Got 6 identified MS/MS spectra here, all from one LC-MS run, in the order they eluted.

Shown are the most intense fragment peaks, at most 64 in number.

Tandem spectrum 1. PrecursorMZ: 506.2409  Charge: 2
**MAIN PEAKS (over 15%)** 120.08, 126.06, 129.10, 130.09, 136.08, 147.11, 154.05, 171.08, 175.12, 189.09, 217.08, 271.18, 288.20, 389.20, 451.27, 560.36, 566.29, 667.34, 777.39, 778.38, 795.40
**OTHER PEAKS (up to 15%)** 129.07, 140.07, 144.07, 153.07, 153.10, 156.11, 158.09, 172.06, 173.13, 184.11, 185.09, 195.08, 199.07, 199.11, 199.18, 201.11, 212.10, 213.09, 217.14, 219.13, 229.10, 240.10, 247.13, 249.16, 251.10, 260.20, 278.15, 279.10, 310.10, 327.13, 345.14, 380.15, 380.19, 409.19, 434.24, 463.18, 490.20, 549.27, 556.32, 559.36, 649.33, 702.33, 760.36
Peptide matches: {"SEQTDYLR": "99%"}
Labelled peaks:
136.08 imm Y
158.09 y1-NH3
175.12 y1
189.09 a2
199.07 b2-H2O
217.08 b2
251.10 internal DY-CO
271.18 y2-NH3
279.10 internal DY
288.20 y2
327.13 b3-H2O
345.14 b3
380.15 internal TDY
389.20 y6-H2O 2+
434.24 y3-NH3
451.27 y3
549.27 y4-NH3
566.29 y4
649.33 y5-H2O
667.34 y5
777.39 y6-H2O
778.38 y6-NH3
795.40 y6

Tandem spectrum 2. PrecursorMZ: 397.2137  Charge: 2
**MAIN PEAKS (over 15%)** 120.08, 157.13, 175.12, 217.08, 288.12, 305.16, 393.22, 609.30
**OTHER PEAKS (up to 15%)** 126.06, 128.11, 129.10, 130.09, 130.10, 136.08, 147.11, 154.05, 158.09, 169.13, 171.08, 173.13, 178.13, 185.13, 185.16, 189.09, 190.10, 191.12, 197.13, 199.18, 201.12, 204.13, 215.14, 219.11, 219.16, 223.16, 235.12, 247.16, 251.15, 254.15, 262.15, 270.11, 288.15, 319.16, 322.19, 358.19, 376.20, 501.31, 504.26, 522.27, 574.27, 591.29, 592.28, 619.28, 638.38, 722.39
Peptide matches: {"AISEAFR": "99%"}
Labelled peaks:
120.08 imm F
157.13 a2
158.09 y1-NH3
173.13 internal IS-CO
175.12 y1
185.13 b2
189.09 internal SE-CO
191.12 internal AF-CO
201.12 internal IS
217.08 internal SE
219.11 internal AF
254.15 b3-H2O
270.11 internal SEA-H2O
288.12 internal SEA
305.16 y2-NH3
322.19 y2
376.20 y3-NH3
393.22 y3
504.26 y4-H2O
522.27 y4
591.29 y5-H2O
592.28 y5-NH3
609.30 y5
722.39 y6

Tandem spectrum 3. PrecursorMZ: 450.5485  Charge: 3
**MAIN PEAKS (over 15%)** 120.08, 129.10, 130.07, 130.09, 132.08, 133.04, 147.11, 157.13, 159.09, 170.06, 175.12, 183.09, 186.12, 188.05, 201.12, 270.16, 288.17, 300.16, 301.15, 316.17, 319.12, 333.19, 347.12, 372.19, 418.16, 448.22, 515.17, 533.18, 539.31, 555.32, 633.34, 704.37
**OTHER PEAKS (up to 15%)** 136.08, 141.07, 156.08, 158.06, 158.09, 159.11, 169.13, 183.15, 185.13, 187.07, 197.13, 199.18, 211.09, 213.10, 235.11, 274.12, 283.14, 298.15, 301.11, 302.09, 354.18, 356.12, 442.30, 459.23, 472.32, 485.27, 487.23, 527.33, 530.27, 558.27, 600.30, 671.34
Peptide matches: {"C(+57.02)WADLAGKDWK": "99%"}
Labelled peaks:
129.10 y1-H2O
130.09 y1-NH3
133.04 a1
147.11 y1
159.09 imm W
300.16 internal ADL
301.15 internal GKD
316.17 y2-NH3
319.12 a2
333.19 y2
347.12 b2
372.19 internal AGKD
418.16 b3
448.22 y3
487.23 internal GKDW
515.17 b4-H2O
533.18 b4
633.34 y5
704.37 y6

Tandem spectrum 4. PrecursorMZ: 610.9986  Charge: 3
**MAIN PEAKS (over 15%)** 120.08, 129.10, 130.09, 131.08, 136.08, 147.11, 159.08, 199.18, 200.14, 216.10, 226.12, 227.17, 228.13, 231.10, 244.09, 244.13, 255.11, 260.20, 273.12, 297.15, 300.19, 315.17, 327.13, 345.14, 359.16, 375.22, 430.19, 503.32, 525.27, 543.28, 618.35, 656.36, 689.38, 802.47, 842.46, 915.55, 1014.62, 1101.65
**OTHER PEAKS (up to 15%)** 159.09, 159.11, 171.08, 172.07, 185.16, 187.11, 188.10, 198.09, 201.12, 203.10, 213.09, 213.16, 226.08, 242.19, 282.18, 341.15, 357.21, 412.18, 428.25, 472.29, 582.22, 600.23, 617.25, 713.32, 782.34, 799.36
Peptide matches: {"TGNTENLSVILADKDLK": "99%"}
Labelled peaks:
129.10 y1-H2O
130.09 y1-NH3
131.08 a2
147.11 y1
159.08 b2
159.11 internal SV-CO
172.07 internal GN
185.16 internal VI-CO
187.11 internal SV
188.10 internal NT-CO
198.09 internal NT-H2O
199.18 internal IL-CO
200.14 internal NL-CO
201.12 internal LS
203.10 internal TE-CO
213.09 internal TE-H2O
213.16 internal VI
216.10 internal NT
226.08 internal EN-H2O
227.17 internal IL
228.13 internal NL
231.10 internal TE
242.19 y2-H2O
244.09 internal EN
244.13 internal DK
255.11 b3-H2O
260.20 y2
273.12 b3
282.18 internal LSV-H2O
297.15 internal NLS-H2O
300.19 internal LSV
315.17 internal NLS
327.13 internal NTE-H2O
345.14 internal NTE
357.21 y3-H2O
359.16 internal DKD
375.22 y3
428.25 internal LADK
430.19 internal ADKD
503.32 y4
600.23 b6-NH3
617.25 b6
618.35 y5
689.38 y6
713.32 b7-NH3
799.36 b8-H2O
802.47 y7
915.55 y8
1014.62 y9
1101.65 y10

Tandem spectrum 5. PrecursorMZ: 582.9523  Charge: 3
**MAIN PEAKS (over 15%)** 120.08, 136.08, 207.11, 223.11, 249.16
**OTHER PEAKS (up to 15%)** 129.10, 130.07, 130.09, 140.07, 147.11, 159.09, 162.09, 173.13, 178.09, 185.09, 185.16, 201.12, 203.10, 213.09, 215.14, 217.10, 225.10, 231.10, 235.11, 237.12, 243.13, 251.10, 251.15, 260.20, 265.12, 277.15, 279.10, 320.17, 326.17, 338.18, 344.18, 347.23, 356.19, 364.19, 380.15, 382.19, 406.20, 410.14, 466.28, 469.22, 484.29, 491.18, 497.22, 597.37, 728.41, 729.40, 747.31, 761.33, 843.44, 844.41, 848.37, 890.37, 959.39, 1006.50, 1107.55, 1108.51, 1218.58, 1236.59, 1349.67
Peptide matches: {"FSYLETYDMLHSLK": "99%"}
Labelled peaks:
120.08 imm F
129.10 y1-H2O
130.09 y1-NH3
136.08 imm Y
147.11 y1
173.13 internal SL-CO
201.12 internal SL
203.10 internal ET-CO
207.11 a2
213.09 internal ET-H2O
215.14 internal LE-CO
217.10 b2-H2O
223.11 internal SY-CO
225.10 internal HS
231.10 internal ET
235.11 b2
237.12 internal TY-CO
243.13 internal LE
249.16 internal YL-CO
251.10 internal SY
260.20 y2
265.12 internal TY
277.15 internal YL
279.10 internal YD
320.17 internal LHS-H2O
326.17 internal LET-H2O
338.18 internal LHS
344.18 internal LET
347.23 y3
356.19 y6-NH3 2+
364.19 internal SYL
382.19 internal MLH
406.20 internal YLE
410.14 internal YDM
466.28 y4-H2O
469.22 internal MLHS
484.29 y4
497.22 internal DMLH
597.37 y5
728.41 y6
843.44 y7
1006.50 y8
1107.55 y9
1218.58 y10-H2O
1236.59 y10
1349.67 y11

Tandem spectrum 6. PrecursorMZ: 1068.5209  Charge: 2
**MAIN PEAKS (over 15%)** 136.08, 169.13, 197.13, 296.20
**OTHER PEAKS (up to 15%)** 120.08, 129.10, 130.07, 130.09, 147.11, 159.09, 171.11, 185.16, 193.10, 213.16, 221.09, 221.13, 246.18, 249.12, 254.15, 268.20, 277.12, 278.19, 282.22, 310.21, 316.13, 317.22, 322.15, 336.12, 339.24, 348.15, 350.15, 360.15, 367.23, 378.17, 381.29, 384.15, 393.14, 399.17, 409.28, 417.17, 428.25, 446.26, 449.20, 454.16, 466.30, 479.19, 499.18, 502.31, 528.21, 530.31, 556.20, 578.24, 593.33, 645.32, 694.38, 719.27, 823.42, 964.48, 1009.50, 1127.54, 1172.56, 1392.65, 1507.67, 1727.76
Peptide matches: {"VPVIGYDGYYWETFEAVK": "99%"}
Labelled peaks:
120.08 imm F
129.10 y1-H2O
130.09 y1-NH3
136.08 imm Y
147.11 y1
159.09 imm W
169.13 a2
171.11 internal IG
185.16 internal VI-CO
193.10 internal GY-CO
197.13 b2
213.16 internal VI
221.09 internal GY
221.13 internal TF-CO
246.18 y2
249.12 internal TF
268.20 a3
277.12 internal FE
278.19 b3-H2O
296.20 b3
310.21 internal PVI
316.13 internal WE
317.22 y3
322.15 internal YW-CO
336.12 internal GYD
348.15 internal FEA
350.15 internal YW
360.15 internal ETF-H2O
367.23 internal PVIG
378.17 internal ETF
381.29 a4
384.15 internal GYY
393.14 internal GYDG
409.28 b4
428.25 y4-H2O
446.26 y4
449.20 internal IGYD
466.30 b5
479.19 internal YWE
499.18 internal YDGY
593.33 y5
645.32 internal PVIGYD
694.38 y6
823.42 y7
964.48 b9
1009.50 y8
1127.54 b10
1172.56 y9
1392.65 y11
1507.67 y12
1727.76 y14

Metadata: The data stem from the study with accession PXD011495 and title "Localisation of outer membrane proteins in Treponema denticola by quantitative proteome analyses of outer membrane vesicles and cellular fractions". The material is from Treponema denticola ATCC 35405. Sample conditions: strain: ATCC 35405. Protease used: trypsin. Instrument for these spectra: Q Exactive.